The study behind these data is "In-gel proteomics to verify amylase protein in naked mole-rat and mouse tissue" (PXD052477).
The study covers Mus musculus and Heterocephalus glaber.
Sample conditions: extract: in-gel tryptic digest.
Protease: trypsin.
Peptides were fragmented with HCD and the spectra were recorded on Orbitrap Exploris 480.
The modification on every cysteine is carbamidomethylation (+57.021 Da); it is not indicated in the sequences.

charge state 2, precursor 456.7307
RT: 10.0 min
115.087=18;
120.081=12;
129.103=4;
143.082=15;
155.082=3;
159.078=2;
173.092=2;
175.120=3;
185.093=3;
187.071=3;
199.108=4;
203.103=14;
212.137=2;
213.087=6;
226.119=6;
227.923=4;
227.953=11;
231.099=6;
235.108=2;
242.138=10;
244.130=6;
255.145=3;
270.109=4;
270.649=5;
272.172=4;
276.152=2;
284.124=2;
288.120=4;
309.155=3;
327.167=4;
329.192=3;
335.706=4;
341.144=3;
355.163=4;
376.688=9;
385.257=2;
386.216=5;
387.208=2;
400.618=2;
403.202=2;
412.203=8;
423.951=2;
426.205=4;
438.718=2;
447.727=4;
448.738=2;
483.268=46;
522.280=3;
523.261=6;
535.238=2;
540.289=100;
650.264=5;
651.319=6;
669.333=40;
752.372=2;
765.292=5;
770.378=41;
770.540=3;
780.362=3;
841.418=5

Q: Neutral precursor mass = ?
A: 911.447 Da. Working: subtract the proton mass 1.00728 from the m/z, then multiply by 2.

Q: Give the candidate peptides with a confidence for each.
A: {"AATEGPGGPR": 0.99}

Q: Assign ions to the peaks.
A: {"540.289": "y6+", "483.268": "y5+", "770.378": "y8+", "669.333": "y7+", "115.087": "a2+", "143.082": "b2+", "203.103": "int. TE-CO", "242.138": "y5++", "376.688": "y8-H2O++", "412.203": "y9-H2O++", "231.099": "int. TE", "244.130": "b3+", "523.261": "y6-NH3+", "651.319": "y7-H2O+", "226.119": "b3-H2O+", "213.087": "int. TE-H2O", "270.649": "y6++", "386.216": "y4+", "841.418": "y9+", "270.109": "int. TEG-H2O", "272.172": "y2+", "355.163": "b4-H2O+", "447.727": "p-H2O++", "288.120": "int. TEG", "329.192": "y3+", "255.145": "y2-NH3+", "155.082": "int. GP", "175.120": "y1+", "341.144": "int. EGPG", "309.155": "int. PGGP", "187.071": "int. EG", "284.124": "int. EGP", "752.372": "y8-H2O+", "173.092": "int. AT", "159.078": "int. EG-CO"}